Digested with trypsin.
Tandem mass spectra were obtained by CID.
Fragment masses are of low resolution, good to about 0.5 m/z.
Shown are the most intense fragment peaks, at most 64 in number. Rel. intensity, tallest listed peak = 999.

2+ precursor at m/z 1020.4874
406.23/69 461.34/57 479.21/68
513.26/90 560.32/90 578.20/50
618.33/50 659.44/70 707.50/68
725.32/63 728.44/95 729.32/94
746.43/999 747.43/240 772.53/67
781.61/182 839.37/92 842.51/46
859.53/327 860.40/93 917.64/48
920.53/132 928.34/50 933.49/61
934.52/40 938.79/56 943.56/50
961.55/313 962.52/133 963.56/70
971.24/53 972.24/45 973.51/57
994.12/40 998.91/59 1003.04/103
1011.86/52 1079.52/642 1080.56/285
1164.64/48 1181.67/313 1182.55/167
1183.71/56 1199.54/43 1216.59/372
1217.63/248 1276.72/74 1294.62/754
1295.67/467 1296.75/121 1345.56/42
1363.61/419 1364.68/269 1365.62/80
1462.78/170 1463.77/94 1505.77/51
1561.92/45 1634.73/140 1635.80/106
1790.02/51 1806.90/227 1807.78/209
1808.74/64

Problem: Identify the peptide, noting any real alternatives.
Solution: VTYDVVFHGYLPNEGDSK
Confidence: 99%

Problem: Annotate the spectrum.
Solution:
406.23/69[y4] 461.34/57[b4-H2O] 479.21/68[b4]
513.26/90[unknown] 560.32/90[b5-H2O] 578.20/50[b5]
618.33/50[unknown] 659.44/70[b6-H2O] 707.50/68[unknown]
725.32/63[unknown] 728.44/95[y7-H2O] 729.32/94[unknown]
746.43/999[y7] 747.43/240[y7 isotope] 772.53/67[y14-H2O++]
781.61/182[y14++] 839.37/92[y15++] 842.51/46[y8-NH3]
859.53/327[y8] 860.40/93[y8 isotope] 917.64/48[unknown]
920.53/132[y16++] 928.34/50[unknown] 933.49/61[a8]
934.52/40[unknown] 938.79/56[unknown] 943.56/50[b8-H2O]
961.55/313[b8] 962.52/133[b8 isotope] 963.56/70[unknown]
971.24/53[y17++] 972.24/45[unknown] 973.51/57[unknown]
994.12/40[unknown] 998.91/59[unknown] 1003.04/103[unknown]
1011.86/52[unknown] 1079.52/642[y10] 1080.56/285[y10 isotope]
1164.64/48[b10-NH3] 1181.67/313[b10] 1182.55/167[b10 isotope]
1183.71/56[unknown] 1199.54/43[y11-NH3] 1216.59/372[y11]
1217.63/248[y11 isotope] 1276.72/74[b11-H2O] 1294.62/754[b11]
1295.67/467[b11 isotope] 1296.75/121[unknown] 1345.56/42[unknown]
1363.61/419[y12] 1364.68/269[y12 isotope] 1365.62/80[unknown]
1462.78/170[y13] 1463.77/94[y13 isotope] 1505.77/51[b13]
1561.92/45[y14] 1634.73/140[b14] 1635.80/106[b14 isotope]
1790.02/51[b16-NH3] 1806.90/227[b16] 1807.78/209[b16 isotope]
1808.74/64[unknown]

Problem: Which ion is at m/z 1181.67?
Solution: m/z 1181.67 = b10; the first 10 residues (VTYDVVFHGY), charge 1+.

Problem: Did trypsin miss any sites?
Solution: Missed sites: 0.

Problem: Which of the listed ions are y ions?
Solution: y4, y7, y8, y10, y11, y12, y13, y14, y15, y16 and y17.

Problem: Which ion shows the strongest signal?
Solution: The ion observed at m/z 746.43 is y7. It represents the last 7 residues (PNEGDSK), charge 1+.